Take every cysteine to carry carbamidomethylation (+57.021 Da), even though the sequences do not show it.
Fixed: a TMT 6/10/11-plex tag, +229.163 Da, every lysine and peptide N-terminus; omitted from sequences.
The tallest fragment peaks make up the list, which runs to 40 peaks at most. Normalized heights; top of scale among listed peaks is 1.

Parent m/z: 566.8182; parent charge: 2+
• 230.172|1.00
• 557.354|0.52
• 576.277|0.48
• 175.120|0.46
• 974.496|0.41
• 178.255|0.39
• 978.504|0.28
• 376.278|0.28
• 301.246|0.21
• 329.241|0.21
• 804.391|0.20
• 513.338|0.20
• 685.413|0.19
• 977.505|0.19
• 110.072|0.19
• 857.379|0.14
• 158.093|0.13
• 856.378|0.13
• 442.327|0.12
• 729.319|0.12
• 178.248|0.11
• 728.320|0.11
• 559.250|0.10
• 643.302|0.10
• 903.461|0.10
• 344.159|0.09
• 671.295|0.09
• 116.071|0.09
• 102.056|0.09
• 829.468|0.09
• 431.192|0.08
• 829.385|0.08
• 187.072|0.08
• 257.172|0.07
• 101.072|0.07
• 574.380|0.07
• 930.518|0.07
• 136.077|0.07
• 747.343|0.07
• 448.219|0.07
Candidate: VLDQSGER (prob. 99%)
Mods: only the fixed ones | Monoisotopic mass: 1131.6087 Da | Share of listed intensity explained: 55% | Cleavages seen: 6 of 7 | Protein: Acyl-ACP thioesterase (Dhaf_3168, B8G1D8) | Location: 228-235 | Species: Desulfitobacterium hafniense | Order taken from the database: S5-G6
Assignments: y(1) = 175.120 | y(4) = 448.219 | y(5) = 576.277 | y(7) = 804.391 | b(1) = 329.241 | b(2) = 442.327 | b(3) = 557.354 | b(4) = 685.413 | b(6) = 829.468 | y(1)-NH3 = 158.093 | y(3)-NH3 = 344.159 | y(4)-NH3 = 431.192 | y(5)-NH3 = 559.250 | a(1) = 301.246 | imm. Q = 101.072 | imm. E = 102.056 | tag ion = 230.172

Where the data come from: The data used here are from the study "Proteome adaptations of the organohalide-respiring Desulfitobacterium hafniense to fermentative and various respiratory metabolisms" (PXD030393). Sampled organism(s): Desulfitobacterium hafniense DCB-2. Sample conditions: strain: DCB-2; material: cells; extract: OFF-Gel peptide fraction; fraction: 02. Digestion protease: trypsin. Fragmentation: HCD; instrument: Orbitrap Fusion Lumos.